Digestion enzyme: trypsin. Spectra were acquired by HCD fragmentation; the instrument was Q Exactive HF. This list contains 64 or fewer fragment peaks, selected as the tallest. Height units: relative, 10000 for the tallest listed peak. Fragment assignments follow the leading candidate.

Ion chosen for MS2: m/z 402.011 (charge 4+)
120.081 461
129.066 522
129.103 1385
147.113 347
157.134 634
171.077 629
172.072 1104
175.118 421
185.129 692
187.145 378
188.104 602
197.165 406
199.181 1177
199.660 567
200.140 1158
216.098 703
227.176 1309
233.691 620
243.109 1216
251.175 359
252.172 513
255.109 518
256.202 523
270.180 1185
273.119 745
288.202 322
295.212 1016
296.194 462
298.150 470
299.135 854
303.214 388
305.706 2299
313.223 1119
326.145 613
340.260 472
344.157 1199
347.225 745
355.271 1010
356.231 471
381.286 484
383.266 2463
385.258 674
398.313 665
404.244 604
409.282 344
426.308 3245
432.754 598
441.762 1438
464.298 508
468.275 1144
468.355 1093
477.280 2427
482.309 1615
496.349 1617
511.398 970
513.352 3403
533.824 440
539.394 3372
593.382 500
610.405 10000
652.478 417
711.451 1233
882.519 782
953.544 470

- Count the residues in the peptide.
  It has 15 residues.

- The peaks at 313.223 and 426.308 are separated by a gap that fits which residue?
  A gap of 113.085 fits leucine or isoleucine (L/I), residue mass 113.084.

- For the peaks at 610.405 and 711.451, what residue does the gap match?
  The spacing of 101.046 matches threonine (T), whose residue mass is 101.048.

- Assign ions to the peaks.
  147.113 y1 +K; 303.214 y2 +R; 513.352 y4 +PL; 610.405 y5 +P; 305.706 y5^2; 711.451 y6 +T; 356.231 y6^2; 882.519 y8 +GN; 441.762 y8^2; 477.280 y9^2 +A; 533.824 y10^2 +I; 200.140 b2 +AK; 313.223 b3 +L; 426.308 b4 +I; 539.394 b5 +L; 652.478 b6 +I; 129.103 y1-H2O; 593.382 y5-NH3; 347.225 y6-H2O^2; 404.244 y7-H2O^2; 432.754 y8-H2O^2; 468.275 y9-H2O^2; 295.212 b3-H2O; 296.194 b3-NH3; 409.282 b4-NH3; 398.313 a4; 511.398 a5; 129.066 int AG; 157.134 int IA-CO; 172.072 int GN; 185.129 int IA; 188.104 int NT-CO; 199.181 int LI-CO; 216.098 int NT; 227.176 int LI; 243.109 int AGN; 255.109 int GNT-H2O; 273.119 int GNT; 340.260 int LIL; 344.157 int AGNT; 355.271 int KLI; 464.298 int PPLR; 468.355 int KLIL

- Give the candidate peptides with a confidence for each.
  AKLILIAGNTPPLRK
Posterior probability: 0.99
Competing matches: none

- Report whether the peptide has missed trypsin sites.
  Yes, 2: after K2 and R14.

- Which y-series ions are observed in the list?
  y1, y2, y4, y5, y6, y8, y9 and y10.

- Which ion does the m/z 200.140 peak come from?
  You are looking at b2 at m/z 200.140, which corresponds to the first 2 residues (AK), charge 1+.

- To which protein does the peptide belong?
  Ribosomal protein eL8/eL30/eS12/Gadd45 domain-containing protein (BJF96_g7222, A0A2J8F5I0), residues 43 to 57.